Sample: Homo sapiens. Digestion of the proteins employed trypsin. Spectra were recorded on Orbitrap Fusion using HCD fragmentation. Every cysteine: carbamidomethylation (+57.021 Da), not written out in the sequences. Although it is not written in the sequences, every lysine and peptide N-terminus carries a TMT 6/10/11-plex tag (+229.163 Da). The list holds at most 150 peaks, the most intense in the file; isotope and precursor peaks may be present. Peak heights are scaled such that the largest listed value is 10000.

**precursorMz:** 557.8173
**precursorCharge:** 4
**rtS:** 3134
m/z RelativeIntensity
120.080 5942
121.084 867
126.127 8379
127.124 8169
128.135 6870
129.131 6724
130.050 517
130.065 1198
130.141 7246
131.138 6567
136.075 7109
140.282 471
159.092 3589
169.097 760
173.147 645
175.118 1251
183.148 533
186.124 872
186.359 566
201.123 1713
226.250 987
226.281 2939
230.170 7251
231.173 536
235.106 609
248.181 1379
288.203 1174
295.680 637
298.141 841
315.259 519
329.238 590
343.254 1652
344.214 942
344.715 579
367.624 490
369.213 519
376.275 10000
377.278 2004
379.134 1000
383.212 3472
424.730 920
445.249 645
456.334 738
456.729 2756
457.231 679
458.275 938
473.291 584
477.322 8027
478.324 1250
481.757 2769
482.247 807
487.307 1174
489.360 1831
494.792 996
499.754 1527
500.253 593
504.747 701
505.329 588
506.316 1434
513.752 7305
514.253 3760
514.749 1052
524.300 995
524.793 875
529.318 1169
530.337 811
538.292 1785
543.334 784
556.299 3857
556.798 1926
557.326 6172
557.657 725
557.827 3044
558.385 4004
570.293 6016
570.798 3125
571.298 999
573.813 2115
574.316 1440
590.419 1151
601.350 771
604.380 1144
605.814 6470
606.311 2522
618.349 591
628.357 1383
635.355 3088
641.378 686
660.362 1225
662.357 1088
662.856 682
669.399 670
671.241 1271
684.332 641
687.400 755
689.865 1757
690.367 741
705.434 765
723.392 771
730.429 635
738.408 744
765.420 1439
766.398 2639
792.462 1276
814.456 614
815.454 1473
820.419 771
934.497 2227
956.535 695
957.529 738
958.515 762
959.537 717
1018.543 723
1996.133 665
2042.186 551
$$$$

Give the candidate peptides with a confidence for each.
NGGLGHM(+15.99)NIALLSDLTK [0.99]

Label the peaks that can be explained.
376.275 [y1+], 126.127 [reporter], 127.124 [reporter], 477.322 [y2+], 513.752 [b8++], 230.170 [intact tag], 130.141 [reporter], 128.135 [reporter], 129.131 [reporter], 131.138 [reporter], 605.814 [b10++], 570.293 [b9++], 514.253 [b8++ 13C], 383.212 [b6++], 570.798 [b9++ 13C], 456.729 [b7++], 606.311 [b10++ 13C], 934.497 [y16-NH3++], 377.278 [y1+ 13C], 765.420 [b6+], 628.357 [b5+], 792.462 [y5+], 478.324 [y2+ 13C], 590.419 [y3+], 662.357 [b11++], 571.298 [b9++ 13C2], 344.214 [b1+], 705.434 [y4+], 504.747 [b8-H2O++], 662.856 [b11++ 13C], 457.231 [b7++ 13C], 231.173 [intact tag 13C]

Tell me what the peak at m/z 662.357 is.
The identity of the m/z 662.357 peak is b11++: the first 11 residues (NGGLGHMNIAL), charge 2+.